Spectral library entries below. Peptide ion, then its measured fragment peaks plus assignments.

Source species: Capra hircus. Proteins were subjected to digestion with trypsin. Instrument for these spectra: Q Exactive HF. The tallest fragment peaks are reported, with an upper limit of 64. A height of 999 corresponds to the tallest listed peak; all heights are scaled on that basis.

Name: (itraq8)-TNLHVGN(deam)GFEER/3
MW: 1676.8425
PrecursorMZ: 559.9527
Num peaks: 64
102.055 22 imm E
110.071 999 imm H
112.087 17 imm R-NH3
136.076 20
139.086 18
141.092 22
143.109 18
145.101 39
147.109 39
149.117 21
153.108 43
157.097 15 internal VG
158.092 42 y(1)-NH3
159.103 28
163.111 21
165.118 19
171.076 27
175.119 138 y(1)
177.102 16
194.628 13
201.181 52
203.184 43
205.191 20
209.139 45 internal HV-CO
219.191 43
221.194 29
223.201 21
227.422 16
237.135 19 internal HV
240.098 28
258.109 16
261.100 18
304.161 97 y(2)
305.209 36
331.140 19
349.151 15
353.184 26
362.229 91
363.228 27
371.728 24
376.245 25
385.727 28 b(4)++
388.244 46
406.262 54 b(1)
432.263 13
451.314 32
461.296 24
476.274 22
481.305 44
482.302 18
489.286 22
492.304 32 a(2)
502.289 38 b(2)-H2O
503.283 24 b(2)-NH3
509.298 43
520.299 313 b(2)
605.392 87 a(3)
633.383 208 b(3)
637.296 138 y(5)
680.371 14
809.344 131 y(7)
815.462 23
908.413 68 y(8)
1045.471 15 y(9)
ID confidence: confident